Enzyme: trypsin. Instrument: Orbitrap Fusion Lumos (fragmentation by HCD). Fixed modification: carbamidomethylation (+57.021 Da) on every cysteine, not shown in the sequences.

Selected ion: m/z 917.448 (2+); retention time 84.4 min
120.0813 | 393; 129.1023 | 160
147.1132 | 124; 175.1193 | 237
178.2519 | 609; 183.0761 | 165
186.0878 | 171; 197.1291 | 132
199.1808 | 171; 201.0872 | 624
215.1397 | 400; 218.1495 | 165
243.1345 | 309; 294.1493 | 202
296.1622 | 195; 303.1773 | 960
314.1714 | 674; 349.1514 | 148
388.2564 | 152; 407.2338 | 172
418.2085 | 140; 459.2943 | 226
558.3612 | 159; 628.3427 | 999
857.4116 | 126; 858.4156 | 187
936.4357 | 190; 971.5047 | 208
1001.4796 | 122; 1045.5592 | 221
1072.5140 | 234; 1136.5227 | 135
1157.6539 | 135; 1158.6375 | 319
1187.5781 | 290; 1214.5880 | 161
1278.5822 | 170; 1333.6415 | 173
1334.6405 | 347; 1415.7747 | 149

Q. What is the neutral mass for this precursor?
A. Result 1832.881 Da; calc: (m/z − 1.00728) × 2.

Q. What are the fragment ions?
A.
y1 +K: 147.1132
y2 +M[Oxidation]: 294.1493
y3 +L: 407.2338
y8: 936.4357
y10 +AE: 1136.5227
y12 +AA: 1278.5822
b2 +EA: 201.0872
b3 +L: 314.1714
y1-H2O: 129.1023
y9-CH4SO: 1001.4796
y10-CH4SO: 1072.5140
y12-CH4SO: 1214.5880
b2-H2O: 183.0761
b3-H2O: 296.1622

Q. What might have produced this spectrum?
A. EALIEAAAEGDDELLM[Oxidation]K - almost certain
Probably mixed in: ELANAFSELNDPIDQR [z=2] - y1 175.1193, b2 243.1345, y2 303.1773, y3 418.2085, y5 628.3427, y7 857.4116, y11 1333.6415